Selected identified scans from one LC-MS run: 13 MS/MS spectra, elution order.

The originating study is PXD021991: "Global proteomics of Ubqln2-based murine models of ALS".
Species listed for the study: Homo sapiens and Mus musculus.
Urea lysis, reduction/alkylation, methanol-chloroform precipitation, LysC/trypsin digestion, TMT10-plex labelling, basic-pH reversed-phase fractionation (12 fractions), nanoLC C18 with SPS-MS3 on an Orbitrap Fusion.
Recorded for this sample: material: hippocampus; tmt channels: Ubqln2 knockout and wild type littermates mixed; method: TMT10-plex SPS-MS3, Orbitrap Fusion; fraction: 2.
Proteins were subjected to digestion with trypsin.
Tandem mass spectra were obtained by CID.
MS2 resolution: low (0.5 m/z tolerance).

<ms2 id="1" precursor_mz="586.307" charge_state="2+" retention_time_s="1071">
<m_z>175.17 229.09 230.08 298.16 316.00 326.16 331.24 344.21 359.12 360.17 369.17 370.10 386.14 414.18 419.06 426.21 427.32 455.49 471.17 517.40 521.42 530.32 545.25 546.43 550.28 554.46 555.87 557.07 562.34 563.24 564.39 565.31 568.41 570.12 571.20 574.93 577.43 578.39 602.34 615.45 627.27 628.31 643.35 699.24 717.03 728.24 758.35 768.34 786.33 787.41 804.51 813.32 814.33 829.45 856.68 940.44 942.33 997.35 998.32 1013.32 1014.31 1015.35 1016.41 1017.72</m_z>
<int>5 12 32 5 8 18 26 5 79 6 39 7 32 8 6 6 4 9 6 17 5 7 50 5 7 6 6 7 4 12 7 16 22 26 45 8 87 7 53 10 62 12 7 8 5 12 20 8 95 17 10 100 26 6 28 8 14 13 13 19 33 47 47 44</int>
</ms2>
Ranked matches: {"(+229.16)-EWGPSPGGR": "confident"}
Calculated mass: 1170.5985 Da
Share of listed intensity explained: 57%
Bond coverage: 7 of 8
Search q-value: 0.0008
Order not fixed by the main ion series: P6-G7
Labelled peaks: y1 = 175.17, y4 = 386.14, y6 = 570.12, y7 = 627.27, y8 = 813.32, b1 = 359.12, b2 = 545.25, b3 = 602.34, b4 = 699.24, b5 = 786.33, b7 = 940.44, b8 = 997.35, y4-17 = 369.17, b5-18 = 768.34, a1 = 331.24, a5 = 758.35, prec-18^2+ = 577.43, b1 13C = 360.17, y4-17 13C = 370.10, b2 13C = 546.43, y7 13C = 628.31, b5 13C = 787.41, y8 13C = 814.33

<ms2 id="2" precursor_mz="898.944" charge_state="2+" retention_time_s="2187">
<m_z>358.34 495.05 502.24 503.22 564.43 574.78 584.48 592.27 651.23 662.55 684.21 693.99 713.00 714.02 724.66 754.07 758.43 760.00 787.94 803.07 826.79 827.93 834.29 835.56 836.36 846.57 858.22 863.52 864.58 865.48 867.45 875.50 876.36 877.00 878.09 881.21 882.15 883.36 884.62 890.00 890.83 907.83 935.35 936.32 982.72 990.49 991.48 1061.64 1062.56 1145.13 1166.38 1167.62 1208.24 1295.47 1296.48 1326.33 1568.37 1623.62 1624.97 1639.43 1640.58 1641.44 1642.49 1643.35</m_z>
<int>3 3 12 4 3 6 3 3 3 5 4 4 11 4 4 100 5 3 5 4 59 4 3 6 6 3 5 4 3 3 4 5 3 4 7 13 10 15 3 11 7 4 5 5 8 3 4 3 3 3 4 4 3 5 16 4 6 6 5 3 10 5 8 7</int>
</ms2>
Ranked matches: {"(+229.16)-GASFGSAGASGSEPVMR": "probable"}
Calculated mass: 1795.8726 Da
Share of listed intensity explained: 14%
Bond coverage: 7 of 16
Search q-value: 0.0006
Order not fixed by the main ion series: G1-A2, S3-F4, S6-A7, G8-A9, S10-S12, P14-R17
Labelled peaks: y4 = 502.24, y10 = 990.49, y12^2+ = 574.78, b2 = 358.34, b4 = 592.27, b9 = 935.35, b12 = 1166.38, b13 = 1295.47, y7-17 = 758.43, b8-18 = 846.57, a4 = 564.43, prec-18^2+ = 890.00, y4 13C = 503.22

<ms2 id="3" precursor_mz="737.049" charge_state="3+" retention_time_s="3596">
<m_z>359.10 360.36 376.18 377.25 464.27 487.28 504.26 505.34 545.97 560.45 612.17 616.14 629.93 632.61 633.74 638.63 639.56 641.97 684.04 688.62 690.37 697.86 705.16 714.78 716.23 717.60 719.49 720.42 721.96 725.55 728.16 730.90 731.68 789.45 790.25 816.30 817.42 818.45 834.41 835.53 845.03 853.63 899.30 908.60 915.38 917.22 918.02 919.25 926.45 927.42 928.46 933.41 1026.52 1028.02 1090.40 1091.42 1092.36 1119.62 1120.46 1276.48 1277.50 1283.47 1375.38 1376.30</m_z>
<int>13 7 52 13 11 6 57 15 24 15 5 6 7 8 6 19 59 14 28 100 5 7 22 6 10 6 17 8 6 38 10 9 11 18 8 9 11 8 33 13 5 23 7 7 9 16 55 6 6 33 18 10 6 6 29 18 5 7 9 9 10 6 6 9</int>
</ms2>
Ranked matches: {"(+229.16)-EPSGGGGGVYWVDSQQK(+229.16)": "confident"}
Calculated mass: 2208.1217 Da
Share of listed intensity explained: 60%
Bond coverage: 9 of 16
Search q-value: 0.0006
Order not fixed by the main ion series: P2-V9
Labelled peaks: y1 = 376.18, y2 = 504.26, y4 = 719.49, y4^2+ = 360.36, y5 = 834.41, y6 = 933.41, y7 = 1119.62, y7^2+ = 560.45, y8^2+ = 641.97, b1 = 359.10, b9 = 927.42, b9^2+ = 464.27, b10 = 1090.40, b10^2+ = 545.97, b11 = 1276.48, b11^2+ = 638.63, b12^2+ = 688.62, b14^2+ = 789.45, b15^2+ = 853.63, y2-17 = 487.28, y5-18 = 816.30, y5-17 = 817.42, y6-18 = 915.38, b11-18^2+ = 629.93, b16-18^2+ = 908.60, y1 13C = 377.25, y2 13C = 505.34, y4 13C = 720.42, y5 13C = 835.53, b9 13C = 928.46, b10 13C = 1091.42

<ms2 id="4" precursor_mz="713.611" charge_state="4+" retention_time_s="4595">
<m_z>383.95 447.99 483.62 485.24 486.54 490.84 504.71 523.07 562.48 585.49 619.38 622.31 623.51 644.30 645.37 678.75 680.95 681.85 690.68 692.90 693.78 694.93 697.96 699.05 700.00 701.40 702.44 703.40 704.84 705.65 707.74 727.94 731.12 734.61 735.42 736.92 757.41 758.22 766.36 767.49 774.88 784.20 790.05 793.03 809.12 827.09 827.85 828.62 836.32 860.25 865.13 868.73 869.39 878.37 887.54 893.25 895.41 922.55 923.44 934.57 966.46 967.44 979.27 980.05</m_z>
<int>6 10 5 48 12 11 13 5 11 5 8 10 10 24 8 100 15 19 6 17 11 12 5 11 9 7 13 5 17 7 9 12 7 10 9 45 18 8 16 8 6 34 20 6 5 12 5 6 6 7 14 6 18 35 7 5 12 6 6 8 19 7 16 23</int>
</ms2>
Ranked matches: {"(+229.16)-TPSELHNDNFSLSTIAEGSHPNVR": "confident"}
Calculated mass: 2850.4099 Da
Share of listed intensity explained: 34%
Bond coverage: 13 of 23
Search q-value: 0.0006
Order not fixed by the main ion series: T1-E4, H6-N7, S11-L12, T14-I15, G18-S19, P21-R24
Labelled peaks: y4 = 485.24, y5 = 622.31, y7 = 766.36, y8 = 895.41, y9 = 966.46, y14^2+ = 734.61, y16^2+ = 865.13, y17^2+ = 922.55, b4 = 644.30, b5 = 757.41, b7^2+ = 504.71, b8^2+ = 562.48, b9^2+ = 619.38, b10^2+ = 692.90, b12^2+ = 793.03, b13^2+ = 836.32, b15-18^2+ = 934.57, b16^2+ or y18^2+ = 979.27, b4 13C = 645.37, b5 13C = 758.22, y7 13C = 767.49, y9 13C = 967.44

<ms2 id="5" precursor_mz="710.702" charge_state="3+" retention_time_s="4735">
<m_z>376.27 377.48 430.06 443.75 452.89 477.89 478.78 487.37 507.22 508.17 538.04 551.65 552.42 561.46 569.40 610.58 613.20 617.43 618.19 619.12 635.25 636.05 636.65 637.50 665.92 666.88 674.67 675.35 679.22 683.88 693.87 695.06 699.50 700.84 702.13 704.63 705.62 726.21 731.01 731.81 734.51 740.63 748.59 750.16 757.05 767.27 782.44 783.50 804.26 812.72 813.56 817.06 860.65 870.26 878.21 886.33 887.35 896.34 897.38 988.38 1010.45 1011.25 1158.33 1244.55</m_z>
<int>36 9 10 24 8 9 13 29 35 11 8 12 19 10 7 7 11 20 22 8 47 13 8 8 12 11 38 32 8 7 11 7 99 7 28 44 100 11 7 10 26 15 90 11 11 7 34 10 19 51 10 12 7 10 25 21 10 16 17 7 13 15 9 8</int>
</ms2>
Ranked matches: {"(+229.16)-YINEHSFNNFQMK(+229.16)": "confident"}
Calculated mass: 2129.0770 Da
Share of listed intensity explained: 44%
Bond coverage: 8 of 12
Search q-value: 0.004
Order not fixed by the main ion series: Y1-H5
Labelled peaks: y1 = 376.27, y2 = 507.22, y3 = 635.25, y4 = 782.44, y5 = 896.34, y6 = 1010.45, y8 = 1244.55, b5 = 886.33, b5^2+ = 443.75, b6^2+ = 487.37, b9^2+ = 674.67, b10^2+ = 748.59, b7-18^2+ = 551.65, b9-18^2+ = 665.92, b8^2+ or y3-17 = 618.19, y11^2+ or b11^2+ = 812.72, prec-18^3+ = 704.63, y2 13C = 508.17, y4 13C = 783.50, b5 13C = 887.35

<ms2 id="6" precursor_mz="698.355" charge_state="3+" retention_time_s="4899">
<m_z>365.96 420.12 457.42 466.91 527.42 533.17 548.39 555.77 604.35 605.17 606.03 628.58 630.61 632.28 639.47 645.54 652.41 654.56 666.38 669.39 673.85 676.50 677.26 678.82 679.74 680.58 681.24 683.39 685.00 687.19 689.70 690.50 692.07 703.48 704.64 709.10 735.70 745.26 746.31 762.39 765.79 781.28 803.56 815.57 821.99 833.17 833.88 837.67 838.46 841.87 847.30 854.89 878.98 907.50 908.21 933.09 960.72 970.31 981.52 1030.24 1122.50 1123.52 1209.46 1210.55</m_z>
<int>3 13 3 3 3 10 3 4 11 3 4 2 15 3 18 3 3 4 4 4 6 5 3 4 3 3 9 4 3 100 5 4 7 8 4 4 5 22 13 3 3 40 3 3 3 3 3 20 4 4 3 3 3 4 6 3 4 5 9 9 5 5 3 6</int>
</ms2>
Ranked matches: {"(+229.16)-NNSSSNVEDTIVALNMR": "probable"}
Calculated mass: 2092.0422 Da
Share of listed intensity explained: 34%
Bond coverage: 6 of 16
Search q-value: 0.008
Order not fixed by the main ion series: N1-S4, S5-T10, N15-R17
Labelled peaks: y3 = 420.12, y4 = 533.17, y5 = 604.35, y6 = 703.48, b4 = 632.28, b10^2+ = 639.47, b12^2+ = 745.26, b13^2+ = 781.28, b14^2+ = 837.67, b10-18^2+ or y11^2+ = 630.61, y5 13C = 605.17, y6 13C = 704.64

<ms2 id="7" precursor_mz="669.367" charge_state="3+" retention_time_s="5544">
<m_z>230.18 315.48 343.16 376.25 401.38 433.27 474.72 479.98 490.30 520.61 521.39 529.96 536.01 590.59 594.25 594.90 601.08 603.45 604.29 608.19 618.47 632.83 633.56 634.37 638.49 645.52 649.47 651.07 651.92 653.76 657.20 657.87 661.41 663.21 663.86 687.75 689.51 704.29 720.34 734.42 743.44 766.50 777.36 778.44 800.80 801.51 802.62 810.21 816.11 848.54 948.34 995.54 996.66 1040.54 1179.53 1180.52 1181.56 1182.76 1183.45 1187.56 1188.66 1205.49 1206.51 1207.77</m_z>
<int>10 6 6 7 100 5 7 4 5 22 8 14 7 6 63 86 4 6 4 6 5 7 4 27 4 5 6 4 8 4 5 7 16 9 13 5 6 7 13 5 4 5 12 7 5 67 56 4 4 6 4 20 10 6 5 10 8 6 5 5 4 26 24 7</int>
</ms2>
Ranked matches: {"(+229.16)-ADEVEALTFPPSSGK(+229.16)": "probable"}
Calculated mass: 2005.0774 Da
Share of listed intensity explained: 44%
Bond coverage: 5 of 14
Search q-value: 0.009
Order not fixed by the main ion series: A1-T8, P11-S13
Labelled peaks: y1 = 376.25, y2 = 433.27, y5 = 704.29, y6 = 801.51, y6^2+ = 401.38, y7^2+ = 474.72, b8^2+ = 529.96, b9 = 1205.49, b9^2+ = 603.45, b10^2+ = 651.92, b8-18 = 1040.54, b9-18 = 1187.56, b9-18^2+ = 594.25, b8-18^2+ or y3 = 520.61, b9-18 13C = 1188.66, b9 13C = 1206.51

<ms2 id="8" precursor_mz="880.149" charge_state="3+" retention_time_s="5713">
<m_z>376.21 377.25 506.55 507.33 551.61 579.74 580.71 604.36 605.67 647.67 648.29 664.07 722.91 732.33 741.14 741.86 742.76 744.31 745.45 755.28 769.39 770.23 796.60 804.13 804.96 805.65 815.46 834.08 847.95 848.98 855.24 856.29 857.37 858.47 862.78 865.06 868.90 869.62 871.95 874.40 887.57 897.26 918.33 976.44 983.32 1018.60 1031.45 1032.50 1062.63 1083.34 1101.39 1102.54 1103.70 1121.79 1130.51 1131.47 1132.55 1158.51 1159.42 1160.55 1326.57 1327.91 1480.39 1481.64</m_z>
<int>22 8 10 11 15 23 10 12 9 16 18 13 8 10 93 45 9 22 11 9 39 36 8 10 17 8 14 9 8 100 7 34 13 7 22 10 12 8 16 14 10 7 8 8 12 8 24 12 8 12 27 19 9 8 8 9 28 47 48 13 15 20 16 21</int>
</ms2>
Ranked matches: {"(+229.16)-C(+57.02)ASPVAASGAGPGPVVNAELEVK(+229.16)": "probable"}
Calculated mass: 2637.4202 Da
Share of listed intensity explained: 40%
Bond coverage: 11 of 22
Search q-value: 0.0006
Order not fixed by the main ion series: C1-V5, A7-G9, P12-G13, P14-V15, N17-A18, E19-L20, E21-V22
Labelled peaks: y1 = 376.21, y3 = 604.36, y7 = 1031.45, y8 = 1130.51, y10 = 1326.57, y10^2+ = 664.07, y12^2+ = 741.14, y13^2+ = 769.39, y14^2+ = 804.96, b5 = 744.31, b6 = 815.46, b10 = 1101.39, b11 = 1158.51, b11^2+ = 579.74, b18^2+ = 897.26, b10-18 = 1083.34, b13-18^2+ = 647.67, prec-18^3+ = 874.40, b5 13C = 745.45, y7 13C = 1032.50, b10 13C = 1102.54

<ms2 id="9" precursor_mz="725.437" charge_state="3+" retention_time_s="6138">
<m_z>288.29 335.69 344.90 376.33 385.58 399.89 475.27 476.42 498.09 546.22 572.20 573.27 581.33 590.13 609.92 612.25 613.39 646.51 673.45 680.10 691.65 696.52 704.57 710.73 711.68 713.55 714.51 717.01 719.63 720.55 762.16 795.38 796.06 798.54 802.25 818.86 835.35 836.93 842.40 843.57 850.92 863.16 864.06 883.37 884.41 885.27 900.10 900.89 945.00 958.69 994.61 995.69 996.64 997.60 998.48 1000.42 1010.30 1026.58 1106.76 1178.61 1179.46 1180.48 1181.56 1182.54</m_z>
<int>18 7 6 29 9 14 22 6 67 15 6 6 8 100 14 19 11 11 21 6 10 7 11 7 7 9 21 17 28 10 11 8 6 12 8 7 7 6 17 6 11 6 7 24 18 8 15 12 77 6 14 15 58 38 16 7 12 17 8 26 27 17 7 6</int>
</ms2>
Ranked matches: {"(+229.16)-TLQTPLLPSPVADHVK(+229.16)": "confident"}
Calculated mass: 2173.2876 Da
Share of listed intensity explained: 50%
Bond coverage: 9 of 15
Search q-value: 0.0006
Order not fixed by the main ion series: T1-Q3, P5-L6, P8-S9, P10-V11, A12-D13
Labelled peaks: y1 = 376.33, y2 = 475.27, y3 = 612.25, y5 = 798.54, y5^2+ = 399.89, y7 = 994.61, y7^2+ = 498.09, y9 = 1178.61, y9^2+ = 590.13, y10^2+ = 646.51, y13^2+ = 802.25, b3 = 572.20, b4 = 673.45, b6 = 883.37, b7 = 996.64, b14^2+ = 850.92, b15^2+ = 900.10, b11-18^2+ = 680.10, prec-18^3+ = 719.63, y2 13C = 476.42, b7 13C = 997.60

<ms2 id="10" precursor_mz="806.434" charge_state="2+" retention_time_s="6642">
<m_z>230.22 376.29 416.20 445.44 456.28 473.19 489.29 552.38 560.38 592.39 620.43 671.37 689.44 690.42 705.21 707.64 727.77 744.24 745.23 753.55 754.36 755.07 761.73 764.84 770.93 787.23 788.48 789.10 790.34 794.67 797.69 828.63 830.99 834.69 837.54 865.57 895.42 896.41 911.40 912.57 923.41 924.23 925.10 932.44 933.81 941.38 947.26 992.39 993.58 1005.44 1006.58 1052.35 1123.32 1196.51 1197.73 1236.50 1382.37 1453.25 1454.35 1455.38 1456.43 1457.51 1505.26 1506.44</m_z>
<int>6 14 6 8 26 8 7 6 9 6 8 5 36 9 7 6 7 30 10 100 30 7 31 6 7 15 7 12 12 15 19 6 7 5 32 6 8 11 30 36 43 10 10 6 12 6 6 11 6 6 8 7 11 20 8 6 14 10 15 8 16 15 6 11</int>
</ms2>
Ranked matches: {"(+229.16)-WGFGMDEALK(+229.16)": "confident"}
Calculated mass: 1610.8532 Da
Share of listed intensity explained: 27%
Bond coverage: 7 of 9
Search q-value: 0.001
Order not fixed by the main ion series: G4-D6
Labelled peaks: y1 = 376.29, y2 = 489.29, y3 = 560.38, y4 = 689.44, y7 = 992.39, y9 = 1196.51, b1 = 416.20, b2 = 473.19, b3 = 620.43, b6 = 923.41, b7 = 1052.35, b9 = 1236.50, y4-18 = 671.37, a3 = 592.39, a6 = 895.42, prec-18^2+ = 797.69, y4 13C = 690.42, b6 13C = 924.23, y7 13C = 993.58

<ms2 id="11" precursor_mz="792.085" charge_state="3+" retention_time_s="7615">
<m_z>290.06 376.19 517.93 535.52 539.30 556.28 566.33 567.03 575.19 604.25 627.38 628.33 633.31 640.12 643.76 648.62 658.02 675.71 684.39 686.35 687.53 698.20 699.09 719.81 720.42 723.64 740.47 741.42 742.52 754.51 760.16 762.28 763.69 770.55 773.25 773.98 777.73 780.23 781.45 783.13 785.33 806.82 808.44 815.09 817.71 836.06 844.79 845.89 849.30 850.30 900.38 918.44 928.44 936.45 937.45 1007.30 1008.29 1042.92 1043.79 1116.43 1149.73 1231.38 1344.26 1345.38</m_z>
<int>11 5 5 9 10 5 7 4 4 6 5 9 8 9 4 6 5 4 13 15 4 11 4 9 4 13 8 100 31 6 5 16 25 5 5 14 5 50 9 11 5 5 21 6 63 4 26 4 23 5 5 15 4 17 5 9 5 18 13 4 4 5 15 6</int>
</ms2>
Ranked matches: {"(+229.16)-ATLLLPPTLM(+15.99)AASSEDDIDR": "confident"}
Calculated mass: 2373.2300 Da
Share of listed intensity explained: 55%
Bond coverage: 9 of 19
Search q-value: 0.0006
Order not fixed by the main ion series: A1-L4, P6-L9, M10-A11, D16-I18, D19-R20
Labelled peaks: y2 = 290.06, y5 = 633.31, y6 = 762.28, y7 = 849.30, y8 = 936.45, y9 = 1007.30, y15^2+ = 817.71, b4 = 628.33, b5 = 741.42, b9 = 1149.73, b11^2+ = 684.39, b12^2+ = 719.81, b13^2+ = 763.69, b14^2+ = 806.82, b18^2+ = 1042.92, y11-18^2+ = 604.25, y15-18^2+ = 808.44, b10-18^2+ = 640.12, b13-18^2+ = 754.51, b5 13C = 742.52, y7 13C = 850.30, y8 13C = 937.45, y9 13C = 1008.29

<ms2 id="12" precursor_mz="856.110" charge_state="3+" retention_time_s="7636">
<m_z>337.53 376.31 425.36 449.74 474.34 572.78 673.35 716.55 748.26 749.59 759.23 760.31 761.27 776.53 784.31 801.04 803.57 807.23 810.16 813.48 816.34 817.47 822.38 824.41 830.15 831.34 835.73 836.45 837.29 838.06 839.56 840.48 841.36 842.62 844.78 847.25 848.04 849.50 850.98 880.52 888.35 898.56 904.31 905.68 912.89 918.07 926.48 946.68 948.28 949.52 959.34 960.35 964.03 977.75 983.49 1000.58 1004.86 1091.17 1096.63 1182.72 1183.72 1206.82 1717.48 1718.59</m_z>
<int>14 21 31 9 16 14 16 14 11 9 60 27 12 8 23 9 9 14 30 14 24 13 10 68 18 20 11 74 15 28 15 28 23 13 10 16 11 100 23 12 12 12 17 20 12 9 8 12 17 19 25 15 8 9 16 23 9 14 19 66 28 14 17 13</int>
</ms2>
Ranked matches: {"(+229.16)-C(+57.02)ANALGPSPYGDWVPFQTK(+229.16)": "probable"}
Calculated mass: 2565.3092 Da
Share of listed intensity explained: 30%
Bond coverage: 6 of 18
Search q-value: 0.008
Order not fixed by the main ion series: C1-L5, P7-S8, P9-W13, P15-T18
Labelled peaks: y1 = 376.31, y5 = 849.50, y5^2+ = 425.36, y11^2+ = 784.31, y14^2+ = 904.31, b5 = 759.23, b6 = 816.34, b8 = 1000.58, b13^2+ = 810.16, b8-17 = 983.49, b13-18^2+ = 801.04, b5 13C = 760.31, b6 13C = 817.47

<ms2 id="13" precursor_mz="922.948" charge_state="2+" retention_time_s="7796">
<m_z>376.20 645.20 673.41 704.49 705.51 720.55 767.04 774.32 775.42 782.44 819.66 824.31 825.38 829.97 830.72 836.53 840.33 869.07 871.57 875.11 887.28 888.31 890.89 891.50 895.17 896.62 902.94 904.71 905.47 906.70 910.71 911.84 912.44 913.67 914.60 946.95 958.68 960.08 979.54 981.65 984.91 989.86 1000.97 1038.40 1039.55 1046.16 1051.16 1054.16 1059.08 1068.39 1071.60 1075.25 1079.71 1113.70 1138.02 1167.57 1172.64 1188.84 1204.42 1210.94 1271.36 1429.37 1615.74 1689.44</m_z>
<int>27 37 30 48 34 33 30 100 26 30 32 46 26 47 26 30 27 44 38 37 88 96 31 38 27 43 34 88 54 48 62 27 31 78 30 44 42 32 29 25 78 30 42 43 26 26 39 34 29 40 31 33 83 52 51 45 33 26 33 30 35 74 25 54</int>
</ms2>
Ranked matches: {"(+229.16)-WSAAEIMEAYSMAR": "probable"}
Calculated mass: 1843.8800 Da
Share of listed intensity explained: 17%
Bond coverage: 5 of 13
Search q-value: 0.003
Order not fixed by the main ion series: S2-A3, M7-R14
Labelled peaks: y9 = 1071.60, y11 = 1271.36, y13 = 1429.37, b4 = 645.20, b5 = 774.32, b6 = 887.28, prec-18^2+ = 913.67, b5 13C = 775.42